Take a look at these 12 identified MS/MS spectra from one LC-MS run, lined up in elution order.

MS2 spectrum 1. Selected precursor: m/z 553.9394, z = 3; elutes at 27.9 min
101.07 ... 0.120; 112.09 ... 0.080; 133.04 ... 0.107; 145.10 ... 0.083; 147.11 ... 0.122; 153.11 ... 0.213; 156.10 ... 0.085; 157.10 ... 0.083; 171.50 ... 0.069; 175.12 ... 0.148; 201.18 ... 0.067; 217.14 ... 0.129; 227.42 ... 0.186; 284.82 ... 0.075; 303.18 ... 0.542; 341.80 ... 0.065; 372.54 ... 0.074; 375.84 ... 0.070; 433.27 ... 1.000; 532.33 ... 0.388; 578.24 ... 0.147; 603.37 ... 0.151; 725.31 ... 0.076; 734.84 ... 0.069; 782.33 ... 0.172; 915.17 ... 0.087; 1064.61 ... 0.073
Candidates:
- [iTRAQ8plex]-QVASSTGFC[Carbamidomethyl]DQR - very strong, 99%
Formula: C61[13C]7H110N21[15N]O24S
Theoretical neutral mass: 1658.7989 Da
Peaks accounted for:
101.07: imm. Q
112.09: imm. R-NH3
133.04: imm. C(cam)
175.12: y1
303.18: y2
433.27: b1
532.33: b2
578.24: y4
603.37: b3
725.31: y5
782.33: y6

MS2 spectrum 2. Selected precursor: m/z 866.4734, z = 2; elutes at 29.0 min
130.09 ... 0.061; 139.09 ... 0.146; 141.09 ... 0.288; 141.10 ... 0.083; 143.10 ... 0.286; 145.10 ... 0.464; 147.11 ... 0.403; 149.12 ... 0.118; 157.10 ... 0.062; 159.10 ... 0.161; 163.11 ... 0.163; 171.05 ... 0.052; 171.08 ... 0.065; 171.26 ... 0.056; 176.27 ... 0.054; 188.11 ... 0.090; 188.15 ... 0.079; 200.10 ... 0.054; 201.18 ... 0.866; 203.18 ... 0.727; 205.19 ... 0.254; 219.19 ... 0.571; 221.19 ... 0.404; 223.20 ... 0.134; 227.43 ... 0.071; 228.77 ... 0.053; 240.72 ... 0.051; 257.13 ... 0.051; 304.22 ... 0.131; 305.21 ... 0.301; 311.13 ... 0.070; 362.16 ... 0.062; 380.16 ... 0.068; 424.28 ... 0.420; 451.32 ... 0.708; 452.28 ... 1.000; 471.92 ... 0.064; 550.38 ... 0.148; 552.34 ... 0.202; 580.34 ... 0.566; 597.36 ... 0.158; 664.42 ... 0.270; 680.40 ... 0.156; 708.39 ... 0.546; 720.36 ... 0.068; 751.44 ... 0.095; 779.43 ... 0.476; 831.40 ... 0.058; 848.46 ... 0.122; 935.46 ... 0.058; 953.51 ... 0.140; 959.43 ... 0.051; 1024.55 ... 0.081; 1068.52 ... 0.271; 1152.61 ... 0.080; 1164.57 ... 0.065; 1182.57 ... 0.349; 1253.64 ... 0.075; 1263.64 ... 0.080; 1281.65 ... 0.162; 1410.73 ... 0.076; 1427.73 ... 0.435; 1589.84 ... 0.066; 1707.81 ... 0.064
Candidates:
- [iTRAQ8plex]-FQQASSDNVK[iTRAQ8plex] - very strong, 99%
Formula: C61[13C]14H122N20[15N]2O24
Theoretical neutral mass: 1730.9413 Da
Peaks accounted for:
200.10: int QA
424.28: a1
451.32: y1
452.28: b1
550.38: y2
552.34: a2
580.34: b2
664.42: y3
680.40: a3
708.39: b3
751.44: a4
779.43: b4
848.46: b5-H2O
953.51: b6
1024.55: y7
1068.52: b7
1152.61: y8
1164.57: b8-H2O
1182.57: b8
1253.64: a9
1263.64: b9-H2O
1281.65: b9

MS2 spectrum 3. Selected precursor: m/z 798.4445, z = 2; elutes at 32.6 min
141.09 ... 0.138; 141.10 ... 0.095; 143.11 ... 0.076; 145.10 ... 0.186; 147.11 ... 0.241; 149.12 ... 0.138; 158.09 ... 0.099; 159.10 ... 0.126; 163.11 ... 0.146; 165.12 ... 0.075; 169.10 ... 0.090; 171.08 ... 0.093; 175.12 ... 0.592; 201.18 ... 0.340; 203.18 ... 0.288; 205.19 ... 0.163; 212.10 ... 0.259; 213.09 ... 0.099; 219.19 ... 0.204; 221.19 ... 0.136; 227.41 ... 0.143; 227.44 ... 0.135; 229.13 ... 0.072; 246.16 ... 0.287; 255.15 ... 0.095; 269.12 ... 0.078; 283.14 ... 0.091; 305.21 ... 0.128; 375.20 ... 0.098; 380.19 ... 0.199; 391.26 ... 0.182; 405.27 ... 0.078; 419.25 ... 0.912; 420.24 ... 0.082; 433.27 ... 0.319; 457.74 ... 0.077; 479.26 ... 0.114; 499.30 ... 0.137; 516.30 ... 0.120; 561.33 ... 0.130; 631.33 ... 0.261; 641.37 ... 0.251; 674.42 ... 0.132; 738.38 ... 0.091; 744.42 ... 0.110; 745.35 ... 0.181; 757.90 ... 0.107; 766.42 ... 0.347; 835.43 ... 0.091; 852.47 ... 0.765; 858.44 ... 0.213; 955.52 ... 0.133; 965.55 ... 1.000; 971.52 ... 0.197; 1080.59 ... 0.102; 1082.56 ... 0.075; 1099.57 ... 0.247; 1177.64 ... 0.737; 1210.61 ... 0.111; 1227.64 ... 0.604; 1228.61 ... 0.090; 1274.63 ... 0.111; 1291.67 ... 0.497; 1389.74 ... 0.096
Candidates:
- [iTRAQ8plex]-NPDIPNPAVAQR - very strong, 98%
Formula: C62[13C]7H114N21[15N]O21
Theoretical neutral mass: 1594.8734 Da
Peaks accounted for:
141.10: int PA-CO
158.09: y1-NH3
169.10: int PA
175.12: y1
212.10: int PN
213.09: int PD
283.14: int NPA
380.19: int PNPA
391.26: a1
419.25: b1
479.26: int PNPAV
516.30: b2
631.33: b3
641.37: y6
738.38: y7-NH3
744.42: b4
835.43: y8-NH3
852.47: y8
955.52: b6
965.55: y9
1080.59: y10
1177.64: y11

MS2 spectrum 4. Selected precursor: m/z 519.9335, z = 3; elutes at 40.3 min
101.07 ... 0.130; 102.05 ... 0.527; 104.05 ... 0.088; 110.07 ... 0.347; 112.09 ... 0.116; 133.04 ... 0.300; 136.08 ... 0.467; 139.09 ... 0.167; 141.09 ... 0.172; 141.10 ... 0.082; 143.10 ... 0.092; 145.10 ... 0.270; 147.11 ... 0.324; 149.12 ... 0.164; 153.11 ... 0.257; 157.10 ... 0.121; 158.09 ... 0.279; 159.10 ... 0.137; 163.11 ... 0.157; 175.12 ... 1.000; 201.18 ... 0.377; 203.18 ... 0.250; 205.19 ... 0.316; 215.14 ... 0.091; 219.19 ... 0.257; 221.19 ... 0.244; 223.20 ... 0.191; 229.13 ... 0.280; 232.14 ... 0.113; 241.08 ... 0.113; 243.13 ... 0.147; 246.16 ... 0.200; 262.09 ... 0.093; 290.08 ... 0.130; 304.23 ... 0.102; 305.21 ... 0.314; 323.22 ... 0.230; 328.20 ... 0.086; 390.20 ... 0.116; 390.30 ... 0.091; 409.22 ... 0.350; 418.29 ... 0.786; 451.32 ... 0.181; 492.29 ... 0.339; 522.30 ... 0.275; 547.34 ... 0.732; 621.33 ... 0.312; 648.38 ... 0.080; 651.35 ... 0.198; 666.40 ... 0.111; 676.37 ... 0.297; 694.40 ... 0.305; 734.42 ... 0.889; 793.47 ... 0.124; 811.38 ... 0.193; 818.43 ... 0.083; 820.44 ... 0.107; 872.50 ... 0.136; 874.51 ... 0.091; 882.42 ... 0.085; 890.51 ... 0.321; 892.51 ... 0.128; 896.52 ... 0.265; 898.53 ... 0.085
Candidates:
- [iTRAQ8plex]-IEEAC[Carbamidomethyl]EIYAR - very strong, 99%
Formula: C60[13C]7H108N17[15N]O22S
Theoretical neutral mass: 1556.7811 Da
Peaks accounted for:
102.05: imm. E
112.09: imm. R-NH3
133.04: imm. C(cam)
136.08: imm. Y
158.09: y1-NH3
175.12: y1
229.13: y2-NH3
246.16: y2
390.30: a1
409.22: y3
418.29: b1
522.30: y4
547.34: b2
648.38: a3
651.35: y5
676.37: b3
811.38: y6
882.42: y7

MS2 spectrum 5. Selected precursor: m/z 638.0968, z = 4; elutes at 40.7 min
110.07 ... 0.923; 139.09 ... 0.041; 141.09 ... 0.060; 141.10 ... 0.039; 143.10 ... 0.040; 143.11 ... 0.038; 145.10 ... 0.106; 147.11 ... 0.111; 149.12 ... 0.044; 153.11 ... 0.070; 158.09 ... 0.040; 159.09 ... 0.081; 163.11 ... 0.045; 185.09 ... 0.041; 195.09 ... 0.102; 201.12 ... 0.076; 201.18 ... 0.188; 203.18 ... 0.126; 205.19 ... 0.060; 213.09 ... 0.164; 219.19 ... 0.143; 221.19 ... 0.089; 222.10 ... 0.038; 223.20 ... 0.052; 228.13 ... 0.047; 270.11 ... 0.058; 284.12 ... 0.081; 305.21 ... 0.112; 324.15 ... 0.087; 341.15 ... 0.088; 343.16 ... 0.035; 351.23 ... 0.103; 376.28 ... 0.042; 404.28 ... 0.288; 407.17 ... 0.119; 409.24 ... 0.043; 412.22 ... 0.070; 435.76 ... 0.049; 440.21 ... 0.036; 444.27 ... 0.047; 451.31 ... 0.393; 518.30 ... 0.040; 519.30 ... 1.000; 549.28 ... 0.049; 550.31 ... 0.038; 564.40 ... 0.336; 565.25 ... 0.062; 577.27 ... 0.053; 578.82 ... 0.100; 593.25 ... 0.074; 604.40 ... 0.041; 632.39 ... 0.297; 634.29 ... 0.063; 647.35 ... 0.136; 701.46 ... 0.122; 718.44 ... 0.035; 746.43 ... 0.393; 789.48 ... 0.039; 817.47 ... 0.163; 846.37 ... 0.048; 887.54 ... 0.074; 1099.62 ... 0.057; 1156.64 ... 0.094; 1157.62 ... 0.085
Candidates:
- [iTRAQ8plex]-VDINAPDAGVHGPDWHLK[iTRAQ8plex] - very strong, 99%
Formula: C101[13C]14H177N31[15N]2O32
Theoretical neutral mass: 2548.3648 Da
Peaks accounted for:
110.07: imm. H
159.09: imm. W
185.09: int PD-CO
195.09: int HG
213.09: int PD
228.13: int IN
270.11: int GPD
284.12: int APD
305.21: tag ion
324.15: int WH
341.15: int PDAG
343.16: int DIN
351.23: y3^2+
376.28: a1
404.28: b1
407.17: int HGPD
435.76: y4-NH3^2+
440.21: int PDAGV
444.27: y4^2+
451.31: y1
519.30: b2
550.31: y6^2+
564.40: y2
577.27: int PDAGVH
578.82: y7^2+
604.40: a3
632.39: b3
647.35: y8^2+
701.46: y3
718.44: a4
746.43: b4
789.48: a5
817.47: b5
887.54: y4
1099.62: y6
1156.64: y7

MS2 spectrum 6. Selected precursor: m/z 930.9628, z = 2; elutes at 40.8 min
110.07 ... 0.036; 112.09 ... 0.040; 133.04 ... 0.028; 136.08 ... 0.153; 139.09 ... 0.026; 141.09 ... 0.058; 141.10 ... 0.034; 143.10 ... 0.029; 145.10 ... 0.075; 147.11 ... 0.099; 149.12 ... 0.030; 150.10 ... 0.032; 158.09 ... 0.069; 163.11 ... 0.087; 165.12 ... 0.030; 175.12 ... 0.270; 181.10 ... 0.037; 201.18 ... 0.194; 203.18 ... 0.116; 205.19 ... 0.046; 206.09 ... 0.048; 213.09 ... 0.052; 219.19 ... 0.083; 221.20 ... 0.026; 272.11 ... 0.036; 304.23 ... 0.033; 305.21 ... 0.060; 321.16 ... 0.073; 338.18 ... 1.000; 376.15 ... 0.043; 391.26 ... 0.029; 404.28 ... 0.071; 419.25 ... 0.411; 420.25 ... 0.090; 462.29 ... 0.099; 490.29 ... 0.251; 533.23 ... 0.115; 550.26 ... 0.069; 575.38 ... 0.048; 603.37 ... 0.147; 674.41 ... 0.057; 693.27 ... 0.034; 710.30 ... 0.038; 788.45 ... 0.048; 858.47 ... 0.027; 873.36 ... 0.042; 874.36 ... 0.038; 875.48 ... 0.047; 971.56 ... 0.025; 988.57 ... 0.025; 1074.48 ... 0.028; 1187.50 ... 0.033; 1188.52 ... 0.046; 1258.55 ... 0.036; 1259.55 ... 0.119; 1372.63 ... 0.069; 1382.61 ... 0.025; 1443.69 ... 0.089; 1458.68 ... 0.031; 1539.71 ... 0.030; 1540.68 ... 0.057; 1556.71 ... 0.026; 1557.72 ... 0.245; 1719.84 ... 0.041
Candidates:
- [iTRAQ8plex]-NALANSLYC[Carbamidomethyl]PDYR - very strong, 99%
Formula: C74[13C]7H125N22[15N]O25S
Theoretical neutral mass: 1859.9143 Da
Peaks accounted for:
112.09: imm. R-NH3
133.04: imm. C(cam)
136.08: imm. Y
158.09: y1-NH3
175.12: y1
213.09: int PD
321.16: y2-NH3
338.18: y2
391.26: a1
419.25: b1
462.29: a2
490.29: b2
533.23: y4-NH3
550.26: y4
575.38: a3
603.37: b3
674.41: b4
693.27: y5-NH3
710.30: y5
788.45: b5
858.47: b6-NH3
873.36: y6
875.48: b6
971.56: b7-NH3
988.57: b7
1187.50: y9
1258.55: y10

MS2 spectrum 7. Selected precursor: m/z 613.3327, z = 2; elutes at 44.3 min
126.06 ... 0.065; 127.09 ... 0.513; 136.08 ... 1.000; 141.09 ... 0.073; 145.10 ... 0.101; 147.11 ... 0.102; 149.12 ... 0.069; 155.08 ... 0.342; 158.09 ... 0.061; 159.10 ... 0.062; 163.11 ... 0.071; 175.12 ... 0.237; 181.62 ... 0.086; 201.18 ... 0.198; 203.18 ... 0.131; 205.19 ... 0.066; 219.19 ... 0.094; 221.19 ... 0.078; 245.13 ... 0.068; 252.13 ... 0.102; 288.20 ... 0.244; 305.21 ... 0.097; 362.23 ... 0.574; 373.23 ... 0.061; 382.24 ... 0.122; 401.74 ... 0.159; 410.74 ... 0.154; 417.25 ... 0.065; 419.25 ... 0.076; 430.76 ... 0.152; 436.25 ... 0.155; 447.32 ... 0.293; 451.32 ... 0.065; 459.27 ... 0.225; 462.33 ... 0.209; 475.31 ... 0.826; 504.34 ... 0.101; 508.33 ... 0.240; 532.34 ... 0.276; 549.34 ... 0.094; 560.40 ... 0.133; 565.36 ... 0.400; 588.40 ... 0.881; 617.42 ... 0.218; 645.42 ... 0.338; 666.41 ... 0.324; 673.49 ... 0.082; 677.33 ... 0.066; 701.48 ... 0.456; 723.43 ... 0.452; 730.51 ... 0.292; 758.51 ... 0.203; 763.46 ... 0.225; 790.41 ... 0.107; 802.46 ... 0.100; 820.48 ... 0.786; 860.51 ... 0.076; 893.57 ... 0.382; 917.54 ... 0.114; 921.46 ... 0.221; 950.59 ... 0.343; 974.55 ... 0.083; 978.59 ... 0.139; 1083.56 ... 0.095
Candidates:
- [iTRAQ8plex]-MLMEELR - strong, 90%
Formula: C45[13C]7H92N13[15N]O15S2
Theoretical neutral mass: 1224.6513 Da
Peaks accounted for:
158.09: y1-NH3
175.12: y1
288.20: y2
417.25: y3
436.25: b1
549.34: b2
677.33: y5
790.41: y6

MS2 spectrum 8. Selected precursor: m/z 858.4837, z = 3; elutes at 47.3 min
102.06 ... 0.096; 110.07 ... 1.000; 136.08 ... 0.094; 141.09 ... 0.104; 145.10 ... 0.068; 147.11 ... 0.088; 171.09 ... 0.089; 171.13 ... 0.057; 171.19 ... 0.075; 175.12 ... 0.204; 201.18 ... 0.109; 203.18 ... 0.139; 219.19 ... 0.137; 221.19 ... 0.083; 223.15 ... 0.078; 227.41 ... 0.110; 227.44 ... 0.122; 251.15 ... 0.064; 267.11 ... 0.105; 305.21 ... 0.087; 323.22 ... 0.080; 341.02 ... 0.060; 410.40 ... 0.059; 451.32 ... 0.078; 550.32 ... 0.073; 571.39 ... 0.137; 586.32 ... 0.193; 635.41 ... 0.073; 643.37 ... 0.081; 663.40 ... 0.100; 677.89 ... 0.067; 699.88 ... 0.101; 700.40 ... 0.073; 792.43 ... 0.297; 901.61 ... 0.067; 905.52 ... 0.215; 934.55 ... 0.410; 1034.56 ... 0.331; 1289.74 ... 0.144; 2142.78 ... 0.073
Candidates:
- [iTRAQ8plex]-GTSLELEHLNLQPHEGLLLR - very strong, 99%
Formula: C107[13C]7H189N32[15N]O34
Theoretical neutral mass: 2572.4280 Da
Peaks accounted for:
102.06: imm. E
110.07: imm. H
175.12: y1
223.15: int HL-CO
251.15: int HL
267.11: int EH
305.21: tag ion
550.32: b3
571.39: y5
586.32: b8^2+
663.40: b4
699.88: b10^2+
792.43: b5
905.52: b6
934.55: y8
1034.56: b7
1289.74: y11

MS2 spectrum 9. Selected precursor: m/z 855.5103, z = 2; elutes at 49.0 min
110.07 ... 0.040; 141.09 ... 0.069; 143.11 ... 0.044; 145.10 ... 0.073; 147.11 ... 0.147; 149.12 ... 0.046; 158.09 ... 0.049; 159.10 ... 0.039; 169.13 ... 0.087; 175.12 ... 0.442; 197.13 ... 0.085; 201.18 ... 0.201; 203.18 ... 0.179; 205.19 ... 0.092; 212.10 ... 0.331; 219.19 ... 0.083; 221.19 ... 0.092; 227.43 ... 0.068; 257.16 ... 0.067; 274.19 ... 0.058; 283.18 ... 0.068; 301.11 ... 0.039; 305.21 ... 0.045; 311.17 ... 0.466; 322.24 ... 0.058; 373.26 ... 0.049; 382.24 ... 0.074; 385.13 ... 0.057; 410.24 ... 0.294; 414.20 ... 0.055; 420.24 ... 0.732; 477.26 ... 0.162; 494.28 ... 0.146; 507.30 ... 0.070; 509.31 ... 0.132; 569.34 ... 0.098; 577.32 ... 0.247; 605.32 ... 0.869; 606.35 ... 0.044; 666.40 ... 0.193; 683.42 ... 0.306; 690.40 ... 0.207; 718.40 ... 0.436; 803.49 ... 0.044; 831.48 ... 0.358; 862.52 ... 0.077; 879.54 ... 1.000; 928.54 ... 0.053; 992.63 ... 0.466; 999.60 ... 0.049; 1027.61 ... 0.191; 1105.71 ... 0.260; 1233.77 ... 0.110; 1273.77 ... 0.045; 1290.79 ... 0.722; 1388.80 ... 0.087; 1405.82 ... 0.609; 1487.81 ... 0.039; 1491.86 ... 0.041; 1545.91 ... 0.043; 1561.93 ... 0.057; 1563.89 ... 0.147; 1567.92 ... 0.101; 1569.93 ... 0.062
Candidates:
- [iTRAQ8plex]-DGQILPVPNVVVR - very strong, 99%
Formula: C70[13C]7H132N21[15N]O21
Theoretical neutral mass: 1709.0143 Da
Peaks accounted for:
158.09: y1-NH3
169.13: int PV-CO
175.12: y1
197.13: int PV
212.10: int PN
257.16: y2-NH3
274.19: y2
311.17: int VPN
373.26: y3
410.24: int VPNV
420.24: b1
477.26: b2
507.30: int PVPNV
509.31: int PNVVV
569.34: y5-NH3
577.32: a3
605.32: b3
666.40: y6-NH3
683.42: y6
718.40: b4
803.49: a5
831.48: b5
862.52: y8-NH3
879.54: y8
928.54: b6
992.63: y9
1027.61: b7
1105.71: y10
1233.77: y11
1273.77: y12-NH3
1290.79: y12

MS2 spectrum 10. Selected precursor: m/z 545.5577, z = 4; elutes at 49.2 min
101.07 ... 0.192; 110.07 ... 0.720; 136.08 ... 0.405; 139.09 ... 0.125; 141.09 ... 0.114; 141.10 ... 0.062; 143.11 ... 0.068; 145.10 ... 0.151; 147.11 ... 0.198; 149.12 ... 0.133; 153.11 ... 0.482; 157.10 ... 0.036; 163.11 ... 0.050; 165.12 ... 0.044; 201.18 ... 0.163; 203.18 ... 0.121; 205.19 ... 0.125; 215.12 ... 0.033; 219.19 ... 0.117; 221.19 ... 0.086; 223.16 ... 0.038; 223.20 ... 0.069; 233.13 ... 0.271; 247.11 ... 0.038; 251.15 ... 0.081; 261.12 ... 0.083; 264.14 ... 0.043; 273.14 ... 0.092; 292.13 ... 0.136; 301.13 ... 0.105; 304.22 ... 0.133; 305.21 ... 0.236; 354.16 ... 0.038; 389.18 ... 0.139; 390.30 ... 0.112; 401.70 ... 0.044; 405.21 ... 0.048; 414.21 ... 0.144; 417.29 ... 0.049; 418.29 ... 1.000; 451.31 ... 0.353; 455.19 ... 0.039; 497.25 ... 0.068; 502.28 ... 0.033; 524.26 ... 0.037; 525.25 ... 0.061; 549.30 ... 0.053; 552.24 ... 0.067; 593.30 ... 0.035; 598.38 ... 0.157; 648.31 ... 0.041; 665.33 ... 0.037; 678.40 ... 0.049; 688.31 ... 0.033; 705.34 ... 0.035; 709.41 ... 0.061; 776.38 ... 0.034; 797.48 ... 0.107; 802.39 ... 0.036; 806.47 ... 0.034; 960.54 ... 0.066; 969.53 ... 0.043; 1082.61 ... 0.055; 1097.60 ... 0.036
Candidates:
- [iTRAQ8plex]-LPYQYLHYAQFK[iTRAQ8plex] - very strong, 99%
Formula: C92[13C]14H155N23[15N]2O24
Theoretical neutral mass: 2178.2087 Da
Peaks accounted for:
101.07: imm. Q
110.07: imm. H
136.08: imm. Y
251.15: int LH
273.14: int HY-CO
292.13: int YQ
301.13: int HY
305.21: tag ion
390.30: a1
405.21: int QYL
414.21: int YLH
418.29: b1
451.31: y1
549.30: y6^2+
552.24: int PYQY
598.38: y2
665.33: int PYQYL
678.40: b3
709.41: y3-NH3
797.48: y4
806.47: b4
960.54: y5
969.53: b5
1082.61: b6
1097.60: y6

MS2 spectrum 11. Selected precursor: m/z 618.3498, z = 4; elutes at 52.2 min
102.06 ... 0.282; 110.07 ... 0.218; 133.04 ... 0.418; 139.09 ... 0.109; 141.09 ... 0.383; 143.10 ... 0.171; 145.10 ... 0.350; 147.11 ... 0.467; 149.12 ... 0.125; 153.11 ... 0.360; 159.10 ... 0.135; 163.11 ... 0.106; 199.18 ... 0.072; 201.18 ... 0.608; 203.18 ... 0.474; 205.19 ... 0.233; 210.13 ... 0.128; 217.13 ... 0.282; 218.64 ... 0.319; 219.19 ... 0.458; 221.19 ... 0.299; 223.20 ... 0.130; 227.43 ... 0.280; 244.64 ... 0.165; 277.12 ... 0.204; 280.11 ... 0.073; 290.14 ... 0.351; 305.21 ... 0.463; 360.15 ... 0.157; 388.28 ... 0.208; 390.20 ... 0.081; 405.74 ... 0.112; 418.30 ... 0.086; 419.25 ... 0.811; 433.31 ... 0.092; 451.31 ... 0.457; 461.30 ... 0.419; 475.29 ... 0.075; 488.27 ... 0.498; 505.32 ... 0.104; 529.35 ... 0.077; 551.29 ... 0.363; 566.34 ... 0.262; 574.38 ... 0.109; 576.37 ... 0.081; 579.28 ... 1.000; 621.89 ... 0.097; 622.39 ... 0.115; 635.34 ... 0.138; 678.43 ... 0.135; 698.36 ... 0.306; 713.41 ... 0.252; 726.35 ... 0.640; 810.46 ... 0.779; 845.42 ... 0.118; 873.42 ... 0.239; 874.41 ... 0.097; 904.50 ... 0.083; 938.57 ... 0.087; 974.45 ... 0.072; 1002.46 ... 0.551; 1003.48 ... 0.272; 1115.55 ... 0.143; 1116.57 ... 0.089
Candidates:
- [iTRAQ8plex]-NC[Carbamidomethyl]FFEIIK[iTRAQ8plex]PFDK[iTRAQ8plex] - very strong, 99%
Formula: C95[13C]21H180N25[15N]3O28S
Theoretical neutral mass: 2469.3858 Da
Peaks accounted for:
102.06: imm. E
133.04: imm. C(cam)
360.15: int PFD
390.20: int FEI
405.74: y4^2+
419.25: b1
433.31: y1-H2O
451.31: y1
551.29: a2
566.34: y2
579.28: b2
621.89: y5^2+
622.39: y5^2+ isotope
678.43: y6^2+
698.36: a3
713.41: y3
726.35: b3
810.46: y4
845.42: a4
873.42: b4
1002.46: b5
1115.55: b6

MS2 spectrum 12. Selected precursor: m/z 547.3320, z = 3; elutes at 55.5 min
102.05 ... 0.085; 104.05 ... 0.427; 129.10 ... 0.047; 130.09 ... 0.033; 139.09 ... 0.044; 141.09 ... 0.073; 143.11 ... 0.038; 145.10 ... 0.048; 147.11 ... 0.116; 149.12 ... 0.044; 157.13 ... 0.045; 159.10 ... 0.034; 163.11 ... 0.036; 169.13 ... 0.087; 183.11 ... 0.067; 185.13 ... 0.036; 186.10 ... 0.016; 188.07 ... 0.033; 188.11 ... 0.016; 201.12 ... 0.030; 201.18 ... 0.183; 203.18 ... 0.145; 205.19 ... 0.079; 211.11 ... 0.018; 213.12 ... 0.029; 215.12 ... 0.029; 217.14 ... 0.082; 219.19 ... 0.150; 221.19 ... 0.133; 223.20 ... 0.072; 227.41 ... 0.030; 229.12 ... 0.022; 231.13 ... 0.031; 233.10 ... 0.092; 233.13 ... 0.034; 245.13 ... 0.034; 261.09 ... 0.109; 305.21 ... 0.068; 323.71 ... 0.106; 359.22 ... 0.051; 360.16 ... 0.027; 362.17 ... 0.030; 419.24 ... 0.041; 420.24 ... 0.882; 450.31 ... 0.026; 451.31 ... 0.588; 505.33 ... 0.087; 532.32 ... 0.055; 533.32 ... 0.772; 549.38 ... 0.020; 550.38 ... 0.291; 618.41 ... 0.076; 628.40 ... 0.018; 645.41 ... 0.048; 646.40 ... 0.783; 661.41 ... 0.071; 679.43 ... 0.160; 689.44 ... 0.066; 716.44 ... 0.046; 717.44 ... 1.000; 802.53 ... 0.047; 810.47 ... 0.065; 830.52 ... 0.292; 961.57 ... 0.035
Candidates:
- [iTRAQ8plex]-DILALMEVK[iTRAQ8plex] - very strong, 99%
Formula: C60[13C]14H130N16[15N]2O20S
Theoretical neutral mass: 1638.9840 Da
Peaks accounted for:
102.05: imm. E
104.05: imm. M
157.13: int LA-CO
185.13: int LA
217.14: int LM-CO
233.10: int ME-CO
245.13: int LM
261.09: int ME
305.21: tag ion
420.24: b1
451.31: y1
505.33: a2
533.32: b2
550.38: y2
618.41: a3
628.40: b3-H2O
646.40: b3
661.41: y3-H2O
679.43: y3
689.44: a4
717.44: b4
802.53: a5
810.47: y4
830.52: b5
961.57: b6

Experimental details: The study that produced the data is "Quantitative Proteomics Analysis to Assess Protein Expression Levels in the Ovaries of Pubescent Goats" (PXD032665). The sample material stems from Capra hircus. The study compares ovarian protein abundance between prepubertal and pubertal goats of an indigenous breed to find proteins linked to puberty onset. Left ovaries from three prepubertal and three pubertal goats were labelled with iTRAQ, pooled and analysed together by LC-MS/MS. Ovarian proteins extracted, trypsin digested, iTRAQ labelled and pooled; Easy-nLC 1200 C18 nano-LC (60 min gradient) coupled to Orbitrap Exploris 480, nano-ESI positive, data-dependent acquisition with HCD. The sample: strain: Anhui white goat; material: ovary; itraq mix: prepubertal and pubertal ovaries. The protease used was trypsin.